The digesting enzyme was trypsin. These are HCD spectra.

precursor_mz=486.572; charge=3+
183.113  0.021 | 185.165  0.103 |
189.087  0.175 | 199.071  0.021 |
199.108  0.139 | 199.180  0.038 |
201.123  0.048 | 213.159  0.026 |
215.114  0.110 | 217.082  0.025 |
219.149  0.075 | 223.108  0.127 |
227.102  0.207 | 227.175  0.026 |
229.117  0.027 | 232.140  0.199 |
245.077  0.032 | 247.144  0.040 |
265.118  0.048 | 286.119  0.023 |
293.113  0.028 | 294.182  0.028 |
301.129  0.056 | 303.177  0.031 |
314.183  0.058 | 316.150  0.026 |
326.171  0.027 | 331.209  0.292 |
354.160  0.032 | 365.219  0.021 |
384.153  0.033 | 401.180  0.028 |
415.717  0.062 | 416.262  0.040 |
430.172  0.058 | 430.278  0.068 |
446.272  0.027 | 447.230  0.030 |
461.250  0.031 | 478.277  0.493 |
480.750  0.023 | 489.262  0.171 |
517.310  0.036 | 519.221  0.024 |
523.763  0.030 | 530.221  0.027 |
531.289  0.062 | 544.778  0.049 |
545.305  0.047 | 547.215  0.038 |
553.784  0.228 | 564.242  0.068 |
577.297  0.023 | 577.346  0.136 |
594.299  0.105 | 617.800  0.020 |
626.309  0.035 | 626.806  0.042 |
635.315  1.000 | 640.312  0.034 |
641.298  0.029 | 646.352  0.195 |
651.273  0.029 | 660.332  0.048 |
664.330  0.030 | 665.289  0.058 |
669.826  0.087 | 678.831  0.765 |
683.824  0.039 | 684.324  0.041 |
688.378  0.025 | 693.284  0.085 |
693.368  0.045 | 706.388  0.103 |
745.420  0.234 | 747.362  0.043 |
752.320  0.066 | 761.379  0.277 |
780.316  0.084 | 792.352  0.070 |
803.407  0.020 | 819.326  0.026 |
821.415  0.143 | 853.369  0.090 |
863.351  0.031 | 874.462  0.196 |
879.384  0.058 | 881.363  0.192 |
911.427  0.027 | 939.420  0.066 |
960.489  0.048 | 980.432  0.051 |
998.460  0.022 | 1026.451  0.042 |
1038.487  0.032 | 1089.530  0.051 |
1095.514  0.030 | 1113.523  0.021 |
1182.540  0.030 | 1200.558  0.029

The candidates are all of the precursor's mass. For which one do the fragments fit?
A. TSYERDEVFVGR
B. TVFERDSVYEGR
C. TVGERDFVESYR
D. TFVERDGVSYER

Option A, TSYERDEVFVGR.

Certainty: 99%
Identified fragments: y10++ 635.32 | y11++ 678.83 | y4 478.28 | y3 331.21 | y9++ 553.78 | y2 232.14 | b7 881.36 | b2 189.09 | y8++ 489.26 | y7 821.42 | y5 577.35 | y2-NH3 215.11 | y6 706.39 | a7 853.37 | y11-H2O++ 669.83 | internal VF-CO 219.15 | internal YERD 564.24 | b6 752.32 | y3-NH3 314.18 | y9-NH3 1089.53 | b8 980.43 | y9-H2O++ 544.78 | y8-NH3 960.49 | internal EV-CO 201.12 | internal YE-CO 265.12 | y10-NH3++ 626.81 | internal VF 247.14 | y10-H2O++ 626.31 | internal DE 245.08 | y4-NH3 461.25 | b7-H2O 863.35 | internal ERD 401.18 | internal YE 293.11 | internal ERDE 530.22 | internal EV 229.12 | internal DE-CO 217.08 | y6-H2O 688.38 | y8-NH3++ 480.75 | y7-H2O 803.41